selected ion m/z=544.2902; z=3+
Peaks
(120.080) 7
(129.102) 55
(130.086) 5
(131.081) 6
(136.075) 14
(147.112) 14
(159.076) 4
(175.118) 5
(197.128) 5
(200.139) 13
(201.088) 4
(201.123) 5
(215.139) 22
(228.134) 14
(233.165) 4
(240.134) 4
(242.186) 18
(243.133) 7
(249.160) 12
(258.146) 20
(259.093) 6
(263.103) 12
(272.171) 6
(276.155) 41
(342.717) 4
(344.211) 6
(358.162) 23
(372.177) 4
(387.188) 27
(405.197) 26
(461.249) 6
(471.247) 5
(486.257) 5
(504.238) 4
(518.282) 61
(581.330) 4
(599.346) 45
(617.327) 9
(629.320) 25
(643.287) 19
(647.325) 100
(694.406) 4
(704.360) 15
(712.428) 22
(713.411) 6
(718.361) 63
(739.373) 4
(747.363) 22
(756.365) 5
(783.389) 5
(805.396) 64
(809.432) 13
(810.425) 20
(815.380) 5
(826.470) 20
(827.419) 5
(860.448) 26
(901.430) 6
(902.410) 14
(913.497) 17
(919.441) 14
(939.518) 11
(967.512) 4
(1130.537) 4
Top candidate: IKLEDLNSAEIEEK (0.99)
Explained intensity: 77% | Protein: Uncharacterized protein LOC113503913 isoform X1 (LOC113503913, A0A7E5WM65) | Location: 451-464 | Taxon: Trichoplusia ni | Precursor neutral mass: 1629.849 Da
Fragment annotation:
129.102	y1-H2O
130.086	y1-NH3
131.081	internal SA-CO
147.112	y1
159.076	internal SA
200.139	internal LN-CO
201.088	internal AE
215.139	internal LE-CO
228.134	internal LN
242.186	b2
243.133	internal LE
258.146	y2-H2O
259.093	internal EE
276.155	y2
358.162	internal LED
372.177	internal EIE
387.188	y3-H2O
405.197	y3
471.247	internal LEDL
486.257	internal KLED
518.282	y4
581.330	b5-H2O
599.346	b5
629.320	y5-H2O
647.325	y5
694.406	b6-H2O
712.428	b6
718.361	y6
805.396	y7
809.432	b7-NH3
826.470	b7
901.430	y8-H2O
902.410	y8-NH3
913.497	b8
919.441	y8
967.512	b9-NH3
1130.537	y10-NH3

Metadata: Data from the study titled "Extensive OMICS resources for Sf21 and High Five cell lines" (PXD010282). The study's record names Spodoptera frugiperda and Trichoplusia ni. Enzymatic digestion was performed using trypsin. Peaks come from MaxQuant's processed lists, in which most multiply charged fragments are given as 1+.